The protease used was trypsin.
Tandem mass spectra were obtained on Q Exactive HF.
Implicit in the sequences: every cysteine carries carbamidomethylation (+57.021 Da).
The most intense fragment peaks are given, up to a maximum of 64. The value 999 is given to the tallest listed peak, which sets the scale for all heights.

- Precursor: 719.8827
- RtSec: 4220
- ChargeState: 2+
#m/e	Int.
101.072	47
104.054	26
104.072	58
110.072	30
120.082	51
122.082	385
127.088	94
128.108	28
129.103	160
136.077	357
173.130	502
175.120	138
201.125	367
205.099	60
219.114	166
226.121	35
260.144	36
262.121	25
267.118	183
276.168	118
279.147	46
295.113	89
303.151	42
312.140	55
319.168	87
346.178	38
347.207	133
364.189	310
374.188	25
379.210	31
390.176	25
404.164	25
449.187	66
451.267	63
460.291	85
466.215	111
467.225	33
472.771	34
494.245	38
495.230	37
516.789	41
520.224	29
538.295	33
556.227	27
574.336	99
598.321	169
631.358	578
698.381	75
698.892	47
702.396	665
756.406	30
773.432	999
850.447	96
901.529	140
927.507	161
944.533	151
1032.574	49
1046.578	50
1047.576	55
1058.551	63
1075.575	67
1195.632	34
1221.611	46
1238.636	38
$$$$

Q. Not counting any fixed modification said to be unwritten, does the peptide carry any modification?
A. Yes; carbamylation on K5.

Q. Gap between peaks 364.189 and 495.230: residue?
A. Spacing 131.041 -> methionine (M), residue mass 131.040.

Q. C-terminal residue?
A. R, arginine.

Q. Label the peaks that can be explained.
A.
175.12: y1 +R
276.17: y2 +T
347.21: y3 +A
460.29: y4 +L
574.34: y5 +N
631.36: y6 +G
702.40: y7 +A
773.43: y8 +A
944.53: y9 +K(carb)
472.77: y9++
1075.58: y10 +M
538.30: y10++
1238.64: y11 +Y
201.13: b2 +TV
364.19: b3 +Y
495.23: b4 +M
756.41: y8-NH3
927.51: y9-NH3
1058.55: y10-NH3
1221.61: y11-NH3
346.18: b3-H2O
173.13: a2
267.12: internal YM-CO
295.11: internal YM
303.15: internal MK(carb)
374.19: internal MK(carb)A
466.22: internal YMK(carb)
104.05: immonium M
136.08: immonium Y

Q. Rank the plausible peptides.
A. TVYMK(carb)AAGNLATR 0.90